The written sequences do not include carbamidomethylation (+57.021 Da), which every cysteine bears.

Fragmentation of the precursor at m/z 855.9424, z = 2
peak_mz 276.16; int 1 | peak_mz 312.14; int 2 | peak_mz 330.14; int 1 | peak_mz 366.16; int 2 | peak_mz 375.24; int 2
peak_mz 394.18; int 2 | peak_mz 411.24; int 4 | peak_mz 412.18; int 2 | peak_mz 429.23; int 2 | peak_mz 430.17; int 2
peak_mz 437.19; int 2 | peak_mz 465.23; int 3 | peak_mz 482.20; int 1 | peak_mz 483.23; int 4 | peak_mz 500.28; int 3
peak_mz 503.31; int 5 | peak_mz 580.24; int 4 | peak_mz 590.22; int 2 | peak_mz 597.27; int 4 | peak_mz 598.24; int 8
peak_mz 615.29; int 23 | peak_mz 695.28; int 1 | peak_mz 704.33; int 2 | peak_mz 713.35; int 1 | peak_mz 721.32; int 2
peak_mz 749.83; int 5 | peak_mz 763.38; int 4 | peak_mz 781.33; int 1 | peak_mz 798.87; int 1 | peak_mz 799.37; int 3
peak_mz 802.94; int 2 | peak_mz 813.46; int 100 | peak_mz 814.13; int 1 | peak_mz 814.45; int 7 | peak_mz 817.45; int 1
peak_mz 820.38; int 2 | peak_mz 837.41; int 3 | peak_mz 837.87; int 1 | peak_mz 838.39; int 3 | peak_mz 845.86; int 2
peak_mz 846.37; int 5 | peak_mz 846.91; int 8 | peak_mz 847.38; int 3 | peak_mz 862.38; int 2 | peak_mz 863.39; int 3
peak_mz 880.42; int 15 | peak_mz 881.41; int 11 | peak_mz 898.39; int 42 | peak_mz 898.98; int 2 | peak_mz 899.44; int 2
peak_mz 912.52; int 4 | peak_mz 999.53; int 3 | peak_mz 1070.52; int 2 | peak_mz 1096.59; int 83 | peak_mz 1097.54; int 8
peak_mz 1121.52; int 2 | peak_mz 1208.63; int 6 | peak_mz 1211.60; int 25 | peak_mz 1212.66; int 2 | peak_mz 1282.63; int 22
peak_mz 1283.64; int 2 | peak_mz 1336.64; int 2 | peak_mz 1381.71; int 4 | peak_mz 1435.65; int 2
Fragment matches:
276.16  y2 +TR
375.24  y3 +V
503.31  y4 +Q
813.46  y7 +PNV
912.52  y8 +V
999.53  y9 +S
1096.59  y10 +P
1211.60  y11 +D
1282.63  y12 +A
1381.71  y13 +V
763.38  y15^2 +GS
330.14  b4
429.23  b5 +V
500.28  b6 +A
615.29  b7 +D
799.37  b9 +PS
898.39  b10 +V
1208.63  b13 +PNV
1336.64  b14 +Q
1435.65  b15 +V
312.14  b4-H2O
411.24  b5-H2O
483.23  b6-NH3
597.27  b7-H2O
598.24  b7-NH3
781.33  b9-H2O
880.42  b10-H2O
846.91  prec-H2O^2
1097.54  y10 iso1
1212.66  y11 iso1
1283.64  y12 iso1
Potential peptides:
1. NAGSVADPSVPNVQVTR, very high
Mods: none; Calculated monoisotopic mass: 1709.8697 Da; Precursor error: +0.3 ppm; Explained intensity: 82%; Bonds covered: 11 of 16; Observed mass: 1709.870 Da

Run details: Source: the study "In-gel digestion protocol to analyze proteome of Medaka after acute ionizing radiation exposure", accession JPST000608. The proteins were cleaved with trypsin. Fragment tolerance: 0.5 m/z.